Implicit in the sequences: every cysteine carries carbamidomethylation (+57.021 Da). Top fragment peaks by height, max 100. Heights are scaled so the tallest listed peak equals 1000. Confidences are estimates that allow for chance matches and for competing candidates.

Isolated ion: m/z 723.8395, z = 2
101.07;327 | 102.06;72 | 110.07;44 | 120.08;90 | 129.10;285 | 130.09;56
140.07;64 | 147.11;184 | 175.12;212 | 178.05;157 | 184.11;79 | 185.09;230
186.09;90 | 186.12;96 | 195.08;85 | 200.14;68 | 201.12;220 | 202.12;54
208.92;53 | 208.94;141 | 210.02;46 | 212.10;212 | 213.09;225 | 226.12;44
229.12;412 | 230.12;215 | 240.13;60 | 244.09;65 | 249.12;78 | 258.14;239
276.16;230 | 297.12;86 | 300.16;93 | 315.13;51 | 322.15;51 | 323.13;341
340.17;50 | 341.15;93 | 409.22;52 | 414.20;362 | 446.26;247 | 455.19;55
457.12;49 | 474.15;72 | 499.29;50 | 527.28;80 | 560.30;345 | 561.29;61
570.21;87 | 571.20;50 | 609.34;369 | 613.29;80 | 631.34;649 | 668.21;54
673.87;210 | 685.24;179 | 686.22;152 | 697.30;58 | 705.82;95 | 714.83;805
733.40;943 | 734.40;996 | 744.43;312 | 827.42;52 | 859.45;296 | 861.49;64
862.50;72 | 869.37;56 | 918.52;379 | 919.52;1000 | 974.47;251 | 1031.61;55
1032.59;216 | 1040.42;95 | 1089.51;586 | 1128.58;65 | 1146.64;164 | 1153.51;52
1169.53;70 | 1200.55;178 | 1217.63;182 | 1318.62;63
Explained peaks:
y1 +K 147.11
y2 +E 276.16
y4 +GI 446.26
y5 +N 560.30
y6 +A 631.34
y7 +I 744.43
y8 +D 859.45
y10 +DD 1089.51
y12 +TQ 1318.62
b2 +QT 230.12
y1-H2O 129.10
y1-NH3 130.09
y2-H2O 258.14
b2-H2O 212.10
b2-NH3 213.09
b3-NH3 341.15
b4-H2O 455.19
b5-H2O 570.21
b5-NH3 571.20
b6-H2O 685.24
b6-NH3 686.22
b8-H2O 869.37
b10-H2O 1040.42
b11-H2O 1153.51
a1 101.07
a2 202.12
prec-H2O++ 714.83
internal-AN 186.09
internal-DI-CO 201.12
internal-DI 229.12
internal-QD 244.09
internal-DIA 300.16
internal-DIAN 414.20
internal-QDDD 474.15
imm. E 102.06
What it could be: {"QTQDDDIANGIEK": "99%"}
Mods: none; Calculated mass: 1445.6634 Da; Matched intensity: 49%; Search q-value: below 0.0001; Protein: tRNA pseudouridine synthase B (truB, A0A9R0P296); Protein positions: 81-93; Neutral mass: 1445.664 Da; Residues whose order the peaks leave open: G10-I11

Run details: Source organism: Amycolatopsis mediterranei S699. The sample: material: cells. Proteins were proteolysed with trypsin. Mass spectrometer used: Q Exactive.